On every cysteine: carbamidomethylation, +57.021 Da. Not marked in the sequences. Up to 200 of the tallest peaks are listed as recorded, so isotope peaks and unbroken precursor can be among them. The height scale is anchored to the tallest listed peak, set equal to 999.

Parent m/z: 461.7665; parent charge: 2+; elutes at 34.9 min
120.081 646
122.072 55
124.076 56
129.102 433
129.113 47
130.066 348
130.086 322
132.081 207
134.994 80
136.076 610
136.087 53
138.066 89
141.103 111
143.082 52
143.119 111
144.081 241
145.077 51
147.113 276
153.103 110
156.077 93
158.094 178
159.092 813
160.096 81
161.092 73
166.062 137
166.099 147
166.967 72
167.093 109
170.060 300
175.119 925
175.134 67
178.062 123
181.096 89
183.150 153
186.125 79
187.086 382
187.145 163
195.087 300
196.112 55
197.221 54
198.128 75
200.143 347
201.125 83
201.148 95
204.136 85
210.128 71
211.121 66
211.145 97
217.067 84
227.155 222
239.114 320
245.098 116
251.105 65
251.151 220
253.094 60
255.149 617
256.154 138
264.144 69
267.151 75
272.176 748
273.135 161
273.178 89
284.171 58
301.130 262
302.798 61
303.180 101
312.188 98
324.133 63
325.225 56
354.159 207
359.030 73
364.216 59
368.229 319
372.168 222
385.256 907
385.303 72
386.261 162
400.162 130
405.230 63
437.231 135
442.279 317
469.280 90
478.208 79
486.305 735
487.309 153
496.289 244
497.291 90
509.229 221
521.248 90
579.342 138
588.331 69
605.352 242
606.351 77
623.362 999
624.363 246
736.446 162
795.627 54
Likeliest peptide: WIHTPLR (confidence 99%)
Modifications: none | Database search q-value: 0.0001 | Source protein: DNA mismatch repair protein MutS (mutS, B4F220) | Measured neutral mass: 921.518 Da
Annotated peaks: 175.12 [y1], 385.26 [y3], 486.31 [y4], 623.36 [y5], 312.19 [y5^2], 736.45 [y6], 437.23 [b3], 158.09 [y1-NH3], 368.23 [y3-NH3], 469.28 [y4-NH3], 605.35 [y5-H2O], 303.18 [y5-H2O^2], 272.18 [a2], 129.11 [R immonium], 159.09 [W immonium], 160.10 [W immonium isotope], 273.18 [a2 isotope], 386.26 [y3 isotope], 487.31 [y4 isotope], 606.35 [y5-H2O isotope], 624.36 [y5 isotope]

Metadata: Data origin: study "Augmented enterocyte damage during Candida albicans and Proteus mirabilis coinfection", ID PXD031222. Organisms in this study: Candida albicans and Proteus mirabilis HI4320. Recorded for this sample: strain: HI4320; medium: KBM cell culture medium; treatment: none (unconditioned medium); time: 5 h. Protein cleavage by trypsin. The mass spectrometer was Q Exactive HF.